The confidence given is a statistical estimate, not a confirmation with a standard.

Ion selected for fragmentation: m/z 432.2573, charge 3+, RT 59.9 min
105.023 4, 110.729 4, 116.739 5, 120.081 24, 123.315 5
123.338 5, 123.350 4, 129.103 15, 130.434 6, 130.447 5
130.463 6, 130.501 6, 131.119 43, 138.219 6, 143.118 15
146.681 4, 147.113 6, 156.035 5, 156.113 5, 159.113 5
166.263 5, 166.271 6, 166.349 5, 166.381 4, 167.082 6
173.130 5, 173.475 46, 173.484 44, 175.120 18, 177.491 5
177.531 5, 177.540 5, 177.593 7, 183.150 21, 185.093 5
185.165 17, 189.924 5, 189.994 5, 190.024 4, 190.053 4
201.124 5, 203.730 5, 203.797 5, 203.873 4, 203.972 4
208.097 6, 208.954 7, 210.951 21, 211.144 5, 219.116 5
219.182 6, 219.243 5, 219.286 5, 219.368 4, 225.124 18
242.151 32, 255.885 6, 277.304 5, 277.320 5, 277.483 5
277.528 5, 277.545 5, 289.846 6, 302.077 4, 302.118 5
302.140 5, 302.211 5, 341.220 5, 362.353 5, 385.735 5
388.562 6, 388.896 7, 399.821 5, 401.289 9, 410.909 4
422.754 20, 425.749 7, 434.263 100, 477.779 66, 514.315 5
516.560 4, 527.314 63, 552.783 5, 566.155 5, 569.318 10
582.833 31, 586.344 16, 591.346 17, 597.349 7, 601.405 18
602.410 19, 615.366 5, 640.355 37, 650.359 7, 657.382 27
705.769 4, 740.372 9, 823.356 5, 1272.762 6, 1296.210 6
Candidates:
1. LQVSPIAGTRPR (near certain)
Modifications: none
Precursor error: -1.3 ppm
Explained intensity: 40%
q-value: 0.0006
Measured neutral mass: 1293.750 Da
Order not fixed by the main ion series: G8-P11
Explained peaks: y1 (175.12) | b2-NH3 (225.12) | b2 (242.15) | b3 (341.22) | y7(2+) (385.74) | y8-NH3(2+) (425.75) | y8(2+) (434.26) | y9(2+) (477.78) | y10(2+) (527.31) | y5-NH3 (569.32) | y11-NH3(2+) (582.83) | y5 (586.34) | y11(2+) (591.35) | y6-NH3 (640.36) | y6 (657.38)

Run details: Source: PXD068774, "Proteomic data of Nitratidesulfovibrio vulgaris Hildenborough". Organism of origin: Nitratidesulfovibrio vulgaris str. Hildenborough. Cell pellets freeze-thaw lysed, deoxycholate, DTT/IAA, in-solution trypsin digestion, BSA spike, C18 ziptip desalting; nanoLC C18 120-min gradient, Orbitrap Fusion positive mode, CID MS2 in ion trap, label-free. The sample: strain: Hildenborough DSM 644; material: whole cell pellet; treatment: no sulfamethoxazole; dose: 0 µM; medium: hydrogen, acetate, sulfate; time: day 31, late stationary phase; extract: tryptic digest of crude extract. Digestion: trypsin. Which instrument and fragmentation? Orbitrap Fusion and HCD.